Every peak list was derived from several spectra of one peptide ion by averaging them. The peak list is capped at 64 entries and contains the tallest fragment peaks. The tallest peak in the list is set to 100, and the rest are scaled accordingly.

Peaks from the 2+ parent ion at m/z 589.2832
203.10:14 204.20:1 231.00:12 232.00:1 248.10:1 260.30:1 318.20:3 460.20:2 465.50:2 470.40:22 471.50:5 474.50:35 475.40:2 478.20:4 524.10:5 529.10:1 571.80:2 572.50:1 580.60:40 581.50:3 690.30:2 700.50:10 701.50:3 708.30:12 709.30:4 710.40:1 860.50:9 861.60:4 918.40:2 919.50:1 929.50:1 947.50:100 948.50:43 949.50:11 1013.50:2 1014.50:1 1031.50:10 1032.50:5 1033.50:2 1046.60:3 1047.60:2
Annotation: 203.10 [a2] | 231.00 [b2] | 260.30 [y2] | 318.20 [b3] | 460.20 [b4-H2O] | 470.40 [y4] | 471.50 [y4+i] | 474.50 [y8(2+)] | 478.20 [b4] | 524.10 [y9(2+)] | 580.60 [parent-H2O(2+)] | 690.30 [b6-H2O] | 700.50 [y6] | 701.50 [y6+i] | 708.30 [b6] | 709.30 [b6+i] | 860.50 [y7] | 861.60 [y7+i] | 918.40 [b8] | 919.50 [b8+i] | 929.50 [y8-H2O] | 947.50 [y8] | 948.50 [y8+i] | 1013.50 [b9-H2O] | 1031.50 [b9] | 1032.50 [b9+i] | 1046.60 [y9] | 1047.60 [y9+i]
Interpretation: MVSC[Carbamidomethyl]DDPLLK
Confidence: 99%
Modifications: carbamidomethylation on C4; Formula: C49H84N12O17S2; Calculated monoisotopic mass: 1176.5519 Da; Bond coverage: 7 of 9; Residues the ladder does not order: P7-L8

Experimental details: Sample organism: Rattus norvegicus. These are CID spectra. Low-resolution MS/MS; allow 0.5 m/z on fragment masses.